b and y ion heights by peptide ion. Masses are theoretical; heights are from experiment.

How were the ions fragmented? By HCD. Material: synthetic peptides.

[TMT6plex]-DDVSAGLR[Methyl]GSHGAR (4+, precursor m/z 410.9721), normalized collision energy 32
175.119: 8 = y_1; 303.178: 15 = y_3; 332.521: 5 = y_10+++; 345.197: 10 = b_1; 361.532: 7 = y_11+++
434.249: 6 = y_8++; 440.236: 5 = y_4; 460.224: 100 = b_2; 462.760: 43 = y_9++; 498.278: 50 = y_10++
541.794: 58 = y_11++; 559.292: 24 = b_3; 584.290: 7 = y_6; 601.322: 5 = b_10++; 646.325: 8 = b_4

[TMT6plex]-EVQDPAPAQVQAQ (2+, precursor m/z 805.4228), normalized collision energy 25
147.076: 12 = y_1; 218.114: 18 = y_2; 346.172: 11 = y_3; 359.213: 2 = b_1; 445.241: 5 = y_4
458.281: 3 = b_2; 573.299: 2 = y_5; 586.340: 7 = b_3; 701.367: 30 = b_4; 741.389: 18 = y_7
798.419: 3 = b_5; 869.457: 100 = b_6; 909.479: 3 = y_9; 1037.547: 13 = b_8; 1165.605: 22 = b_9
1264.673: 23 = b_10; 1392.732: 10 = b_11; 1463.769: 2 = b_12

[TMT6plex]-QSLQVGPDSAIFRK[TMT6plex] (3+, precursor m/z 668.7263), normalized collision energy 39
120.081: 3 = imm(F); 266.692: 1 = y_2++; 340.226: 3 = y_3++; 358.229: 38 = b_1; 376.276: 31 = y_1
396.768: 2 = y_4++; 432.287: 4 = y_5++; 445.261: 35 = b_2; 475.803: 100 = y_6++; 532.377: 2 = y_2
533.316: 2 = y_7++; 558.345: 32 = b_3; 581.843: 8 = y_8++; 610.353: 22 = y_9++; 659.888: 14 = y_10++
679.445: 3 = y_3; 686.403: 58 = b_4; 723.917: 9 = y_11++; 780.459: 7 = y_12++; 785.472: 22 = b_5
814.952: 4 = b_13++; 823.975: 27 = y_13++; 842.493: 15 = b_6; 863.566: 2 = y_5; 950.598: 12 = y_6
1054.573: 9 = b_8; 1065.625: 3 = y_7; 1141.605: 1 = b_9; 1162.678: 7 = y_8; 1212.642: 2 = b_10
1219.700: 15 = y_9; 1318.768: 5 = y_10; 1446.827: 2 = y_11

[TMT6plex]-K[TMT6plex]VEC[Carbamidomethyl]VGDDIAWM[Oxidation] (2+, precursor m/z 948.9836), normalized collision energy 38
166.053: 14 = y_1; 352.133: 10 = y_2; 423.170: 1 = y_3; 566.333: 3 = b_6++; 587.428: 9 = b_1
623.847: 15 = b_7++; 681.360: 100 = b_8++; 686.497: 3 = b_2; 737.902: 11 = b_9++; 773.421: 7 = b_10++
815.539: 4 = b_3; 975.570: 3 = b_4; 1074.638: 2 = b_5; 1246.687: 3 = b_7; 1361.714: 12 = b_8
1474.798: 2 = b_9; 1545.835: 1 = b_10

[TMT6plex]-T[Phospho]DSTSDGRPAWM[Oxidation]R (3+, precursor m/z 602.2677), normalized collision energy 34
175.119: 16 = y_1; 338.665: 9 = y_5++; 411.184: 8 = b_1; 416.716: 1 = y_6++; 445.227: 100 = y_7++
502.740: 2 = y_8++; 508.234: 1 = y_3; 526.211: 15 = b_2; 546.256: 2 = y_9++; 565.240: 16 = b_8++
579.271: 2 = y_4; 596.780: 1 = y_10++; 613.243: 2 = b_3; 640.296: 16 = y_11++; 649.285: 4 = b_10++
676.324: 14 = y_5; 697.810: 4 = y_12++; 742.324: 4 = b_11++; 815.842: 2 = b_12++; 916.350: 20 = b_6

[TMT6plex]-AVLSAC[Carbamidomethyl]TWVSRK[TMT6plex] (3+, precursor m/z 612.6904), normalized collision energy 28
301.207: 68 = b_1; 376.276: 100 = y_1; 400.276: 55 = b_2; 452.782: 10 = y_5++; 513.360: 46 = b_3
583.321: 12 = y_7++; 600.392: 34 = b_4; 618.840: 22 = y_8++; 662.356: 43 = y_9++; 671.429: 43 = b_5
718.477: 15 = y_4; 718.898: 95 = y_10++; 730.898: 28 = b_11++; 768.432: 100 = y_11++; 831.460: 79 = b_6
932.507: 66 = b_7; 1005.604: 11 = y_6; 1118.587: 9 = b_8; 1165.635: 15 = y_7; 1236.672: 11 = y_8
1323.704: 30 = y_9

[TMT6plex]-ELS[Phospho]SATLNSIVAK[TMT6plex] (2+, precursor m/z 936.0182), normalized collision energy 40
359.213: 100 = b_1; 376.276: 81 = y_1; 447.313: 70 = y_2; 472.297: 36 = b_2; 546.381: 46 = y_3
659.465: 9 = y_4; 746.497: 10 = y_5; 860.540: 14 = y_6; 973.624: 8 = y_7; 1074.672: 5 = y_8

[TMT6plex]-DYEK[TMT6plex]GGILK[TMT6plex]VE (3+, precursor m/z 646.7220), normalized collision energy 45
148.060: 7 = y_1; 345.197: 100 = b_1; 497.784: 12 = b_4++; 508.260: 22 = b_2; 526.295: 7 = b_5++
554.806: 60 = b_6++; 604.387: 31 = y_3; 611.348: 41 = b_7++; 637.303: 35 = b_3; 651.431: 12 = y_8++
667.890: 23 = b_8++; 717.471: 26 = y_4; 797.484: 13 = y_10++; 887.576: 10 = y_6; 944.598: 20 = y_7
1108.604: 14 = b_6

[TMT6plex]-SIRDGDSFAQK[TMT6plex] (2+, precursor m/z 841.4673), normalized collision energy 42
317.202: 32 = b_1; 376.276: 63 = y_1; 430.286: 21 = b_2; 504.334: 23 = y_2; 575.371: 16 = y_3
586.387: 17 = b_3; 701.414: 24 = b_4; 809.472: 35 = y_5; 873.463: 100 = b_6; 981.520: 10 = y_7
1096.547: 13 = y_8; 1178.600: 13 = b_9

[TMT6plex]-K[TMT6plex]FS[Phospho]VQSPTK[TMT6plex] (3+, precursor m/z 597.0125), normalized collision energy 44
287.692: 13 = y_3++; 294.218: 34 = b_1++; 367.752: 24 = b_2++; 376.276: 74 = y_1; 477.323: 47 = y_2
574.376: 100 = y_3; 587.428: 22 = b_1; 661.408: 55 = y_4; 734.497: 8 = b_2; 789.467: 13 = y_5
888.535: 5 = y_6

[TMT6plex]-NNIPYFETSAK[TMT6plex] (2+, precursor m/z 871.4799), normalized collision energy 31
344.213: 9 = b_1; 376.276: 12 = y_1; 447.313: 6 = y_2; 458.256: 38 = b_2; 534.345: 8 = y_3
571.340: 84 = b_3; 586.313: 2 = y_8++; 635.393: 13 = y_4; 668.393: 2 = b_4; 764.435: 8 = y_5
831.456: 6 = b_5; 911.504: 9 = y_6; 978.525: 4 = b_6; 1074.567: 5 = y_7; 1107.567: 6 = b_7
1171.620: 100 = y_8; 1208.615: 3 = b_8; 1284.704: 5 = y_9; 1295.647: 2 = b_9; 1366.684: 3 = b_10
1398.747: 4 = y_10

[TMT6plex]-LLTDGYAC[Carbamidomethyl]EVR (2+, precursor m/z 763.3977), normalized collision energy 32
175.119: 42 = y_1; 274.187: 59 = y_2; 343.254: 67 = b_1; 403.230: 4 = y_3; 456.338: 34 = b_2
557.386: 9 = b_3; 563.261: 5 = y_4; 634.298: 5 = y_5; 672.413: 68 = b_4; 729.434: 20 = b_5
854.383: 100 = y_7; 892.498: 28 = b_6; 963.535: 27 = b_7; 969.409: 14 = y_8; 1070.457: 38 = y_9
1123.566: 12 = b_8; 1183.541: 51 = y_10; 1252.608: 31 = b_9; 1351.677: 19 = b_10

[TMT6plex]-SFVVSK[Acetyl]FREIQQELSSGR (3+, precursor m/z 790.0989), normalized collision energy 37
175.119: 76 = y_1; 232.140: 14 = y_2; 317.202: 65 = b_1; 319.172: 26 = y_3; 406.204: 53 = y_4
464.271: 51 = b_2; 519.289: 100 = y_5; 563.339: 95 = b_3; 611.861: 28 = b_8++; 648.331: 18 = y_6
662.407: 97 = b_4; 676.382: 28 = b_9++; 732.924: 29 = b_10++; 749.440: 42 = b_5; 776.390: 71 = y_7
796.954: 48 = b_11++; 853.945: 26 = y_14++; 860.983: 30 = b_12++; 903.479: 47 = y_15++; 904.448: 67 = y_8
919.545: 25 = b_6; 925.504: 95 = b_13++; 953.013: 36 = y_16++; 1017.532: 58 = y_9; 1026.547: 48 = y_17++
1097.589: 61 = b_17++; 1146.575: 41 = y_10